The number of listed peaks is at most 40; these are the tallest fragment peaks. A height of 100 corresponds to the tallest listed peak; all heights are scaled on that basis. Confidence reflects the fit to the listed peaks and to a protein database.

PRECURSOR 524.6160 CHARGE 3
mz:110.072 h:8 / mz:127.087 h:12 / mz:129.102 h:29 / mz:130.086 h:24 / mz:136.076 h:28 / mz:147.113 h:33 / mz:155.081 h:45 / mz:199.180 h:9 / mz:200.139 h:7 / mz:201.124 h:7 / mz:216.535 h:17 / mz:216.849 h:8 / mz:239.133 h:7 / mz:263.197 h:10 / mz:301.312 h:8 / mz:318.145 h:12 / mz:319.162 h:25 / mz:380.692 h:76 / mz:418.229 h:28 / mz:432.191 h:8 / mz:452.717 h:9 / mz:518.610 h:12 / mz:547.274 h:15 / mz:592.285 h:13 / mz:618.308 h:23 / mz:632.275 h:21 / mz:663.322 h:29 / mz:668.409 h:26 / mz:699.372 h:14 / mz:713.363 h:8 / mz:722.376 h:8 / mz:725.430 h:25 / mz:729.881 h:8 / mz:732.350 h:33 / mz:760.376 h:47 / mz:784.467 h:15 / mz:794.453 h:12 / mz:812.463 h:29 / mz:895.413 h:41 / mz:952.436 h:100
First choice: IGRIIDGSPADRCAK
Estimated confidence: 0.99
Mods: none
Theoretical neutral mass: 1570.8250 Da
Precursor mass error: +0.8 ppm
Bonds covered: 8 of 14
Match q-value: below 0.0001
Assignments: 380.69 is y7++, 760.38 is y7+, 147.11 is y1+, 812.46 is b8+, 663.32 is y6+, 129.10 is y1-H2O+, 668.41 is b6+, 725.43 is b7+, 130.09 is y1-NH3+, 784.47 is a8+, 592.29 is y5+, 518.61 is precursor-H2O+++, 794.45 is b8-H2O+, 452.72 is y9++, 713.36 is b14++, 729.88 is y14++, 201.12 is y2-NH3+, 239.13 is y4++, 200.14 is y2-H2O+

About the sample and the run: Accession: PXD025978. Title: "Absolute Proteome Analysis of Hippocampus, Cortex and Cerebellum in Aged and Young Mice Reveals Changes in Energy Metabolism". The sample material stems from Mus musculus. Recorded for this sample: strain: C57BL/10J; extract: SDS lysate, MED FASP LysC and trypsin digest. The protein sample was treated with trypsin for digestion. Mass spectrometer Q Exactive HF, fragmentation HCD.